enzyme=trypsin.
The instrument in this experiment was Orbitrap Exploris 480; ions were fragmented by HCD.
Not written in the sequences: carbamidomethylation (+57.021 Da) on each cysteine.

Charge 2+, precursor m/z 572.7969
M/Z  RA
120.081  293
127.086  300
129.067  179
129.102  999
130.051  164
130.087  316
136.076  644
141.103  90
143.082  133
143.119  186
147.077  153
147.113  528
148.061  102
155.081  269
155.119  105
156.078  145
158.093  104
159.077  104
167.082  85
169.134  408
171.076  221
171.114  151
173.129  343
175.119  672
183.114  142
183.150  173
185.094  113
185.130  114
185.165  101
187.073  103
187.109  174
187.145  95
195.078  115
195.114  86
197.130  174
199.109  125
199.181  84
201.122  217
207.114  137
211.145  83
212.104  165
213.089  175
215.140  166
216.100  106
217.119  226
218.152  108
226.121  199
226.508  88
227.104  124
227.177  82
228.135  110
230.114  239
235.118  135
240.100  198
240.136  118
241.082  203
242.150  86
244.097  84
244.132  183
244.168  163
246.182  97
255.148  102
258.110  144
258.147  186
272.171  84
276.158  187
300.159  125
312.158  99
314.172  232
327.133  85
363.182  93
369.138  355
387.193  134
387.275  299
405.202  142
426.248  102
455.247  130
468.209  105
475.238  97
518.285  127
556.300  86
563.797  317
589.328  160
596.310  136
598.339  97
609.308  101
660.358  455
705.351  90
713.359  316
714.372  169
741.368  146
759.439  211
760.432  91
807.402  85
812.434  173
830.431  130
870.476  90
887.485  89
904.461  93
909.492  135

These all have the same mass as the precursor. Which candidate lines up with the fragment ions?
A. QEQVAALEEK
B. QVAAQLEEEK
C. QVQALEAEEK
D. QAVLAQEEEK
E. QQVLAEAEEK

Selected: A, QEQVAALEEK. The counts of b and y ions that match are 9 for A, 4 for B, 4 for C, 3 for D and 3 for E.

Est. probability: 99%
Peak labels:
y1-H2O: 129.102
y1-NH3: 130.087
y1: 147.113
a2: 230.114
b2-H2O: 240.100
b2-NH3: 241.082
VAA internal: 242.150
b2: 258.110
y2-H2O: 258.147
y2: 276.158
ALE internal: 314.172
b3-NH3: 369.138
y3-H2O: 387.193
y3: 405.202
b4-NH3: 468.209
y4: 518.285
parent-H2O++: 563.797
y5: 589.328
b6-H2O: 609.308
y6: 660.358
y7: 759.439
y8-NH3: 870.476
y8: 887.485